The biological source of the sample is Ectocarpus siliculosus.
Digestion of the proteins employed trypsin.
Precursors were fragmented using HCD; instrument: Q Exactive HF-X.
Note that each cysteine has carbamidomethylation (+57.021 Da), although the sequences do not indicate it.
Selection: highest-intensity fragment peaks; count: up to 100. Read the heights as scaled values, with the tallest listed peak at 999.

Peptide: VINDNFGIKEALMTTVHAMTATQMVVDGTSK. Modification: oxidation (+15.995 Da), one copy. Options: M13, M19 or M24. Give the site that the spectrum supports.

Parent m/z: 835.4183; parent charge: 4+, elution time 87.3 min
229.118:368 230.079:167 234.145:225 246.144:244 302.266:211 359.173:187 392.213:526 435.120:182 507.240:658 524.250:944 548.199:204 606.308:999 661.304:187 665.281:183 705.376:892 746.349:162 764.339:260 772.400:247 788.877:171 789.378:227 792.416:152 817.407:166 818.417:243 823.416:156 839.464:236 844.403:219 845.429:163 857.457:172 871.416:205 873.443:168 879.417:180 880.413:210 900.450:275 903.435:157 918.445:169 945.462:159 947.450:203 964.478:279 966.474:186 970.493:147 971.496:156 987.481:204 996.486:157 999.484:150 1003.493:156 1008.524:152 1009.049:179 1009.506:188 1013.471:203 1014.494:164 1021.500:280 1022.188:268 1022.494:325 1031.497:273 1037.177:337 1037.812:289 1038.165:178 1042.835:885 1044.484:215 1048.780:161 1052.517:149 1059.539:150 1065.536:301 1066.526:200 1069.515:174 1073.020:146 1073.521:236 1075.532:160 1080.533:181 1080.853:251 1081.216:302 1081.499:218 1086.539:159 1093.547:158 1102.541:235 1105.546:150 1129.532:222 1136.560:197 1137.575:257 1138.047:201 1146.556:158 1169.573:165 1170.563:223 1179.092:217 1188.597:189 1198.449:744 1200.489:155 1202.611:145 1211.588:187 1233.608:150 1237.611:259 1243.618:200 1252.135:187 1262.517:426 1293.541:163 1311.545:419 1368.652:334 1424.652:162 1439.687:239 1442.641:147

The residue carrying it is M13: VINDNFGIKEALM(+15.99)TTVHAMTATQMVVDGTSK. ion(s): y15++ at 788.877, y13 at 1368.652 and y14 at 1439.687 | fits: M13 | does not fit: M19. It is M13, and not M24, that fits y9 at 964.478, y10 at 1065.536 and y13 at 1368.652.

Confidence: firm
Ion assignments: 234.145 [y2], 392.213 [y4], 507.240 [y5], 606.308 [y6], 705.376 [y7], 964.478 [y9], 1065.536 [y10], 1136.560 [y11], 1237.611 [y12], 1368.652 [y13], 1439.687 [y14], 788.877 [y15++], 1069.515 [y20++], 1169.573 [y22++], 1233.608 [y23++], 966.474 [y27+++], 1042.835 [y29+++], 1080.533 [y30+++], 873.443 [b8], 1137.575 [b21++], 1252.135 [b23++], 818.417 [y8-H2O], 947.450 [y9-NH3], 880.413 [y17-NH3++], 823.416 [b15-H2O++], 1093.547 [b20-NH3++], 1179.092 [b22-H2O++], 1243.618 [b23-NH3++], 359.173 [internal QMV], 789.378 [y15++ isotope]